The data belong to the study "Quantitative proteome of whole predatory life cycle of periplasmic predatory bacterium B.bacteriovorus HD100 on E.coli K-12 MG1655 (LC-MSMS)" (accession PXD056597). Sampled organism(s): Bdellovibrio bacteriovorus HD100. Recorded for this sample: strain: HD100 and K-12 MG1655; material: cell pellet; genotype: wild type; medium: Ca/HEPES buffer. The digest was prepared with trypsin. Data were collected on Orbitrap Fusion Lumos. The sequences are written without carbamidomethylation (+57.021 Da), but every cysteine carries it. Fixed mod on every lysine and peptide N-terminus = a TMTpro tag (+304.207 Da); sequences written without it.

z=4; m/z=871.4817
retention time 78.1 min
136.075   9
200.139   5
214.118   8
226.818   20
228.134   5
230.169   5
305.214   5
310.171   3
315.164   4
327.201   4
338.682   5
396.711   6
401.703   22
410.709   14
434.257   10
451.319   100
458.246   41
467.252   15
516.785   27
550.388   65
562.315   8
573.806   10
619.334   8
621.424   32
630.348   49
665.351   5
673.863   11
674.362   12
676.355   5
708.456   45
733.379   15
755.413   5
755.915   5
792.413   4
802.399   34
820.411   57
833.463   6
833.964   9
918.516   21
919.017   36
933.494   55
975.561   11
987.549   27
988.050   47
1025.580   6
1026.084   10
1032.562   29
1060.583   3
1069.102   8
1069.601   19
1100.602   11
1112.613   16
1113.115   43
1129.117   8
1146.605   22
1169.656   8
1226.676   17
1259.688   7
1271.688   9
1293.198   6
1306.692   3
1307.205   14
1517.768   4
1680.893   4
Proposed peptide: EQGGGSIVNISSTLGLRPQGPTSAYSAVK, very strong
Modified residues: only the fixed ones
Formula: C139[13C]14H254N38[15N]4O49
Monoisotopic mass: 3481.9026 Da
Precursor error: -1.4 ppm
Bond coverage: 20 of 28
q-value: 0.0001
From protein: Oxidoreductase (fabG, Q6MLN8)
Protein's organism: Bdellovibrio bacteriovorus
Ion assignments: 451.319: y1, 550.388: y2, 621.424: y3, 708.456: y4, 755.413: y12^2, 833.463: y13^2, 918.516: y15^2, 1025.580: y17^2, 1069.102: y18^2, 1112.613: y19^2, 434.257: b1, 562.315: b2, 619.334: b3, 676.355: b4, 733.379: b5, 820.411: b6, 933.494: b7, 1032.562: b8, 1146.605: b9, 1259.688: b10, 987.549: b17^2, 1306.692: b24^2, 1060.583: y18-17^2, 802.399: b6-18, 1517.768: b13-17, 792.413: a6, 200.139: int. NI-28, 214.118: int. VN, 228.134: int. NI, 315.164: int. NIS, 327.201: int. IVN, 136.075: immonium Y, 305.214: intact tag, 755.915: y12^2 13C, 833.964: y13^2 13C, 919.017: y15^2 13C, 988.050: b17^2 13C, 1026.084: y17^2 13C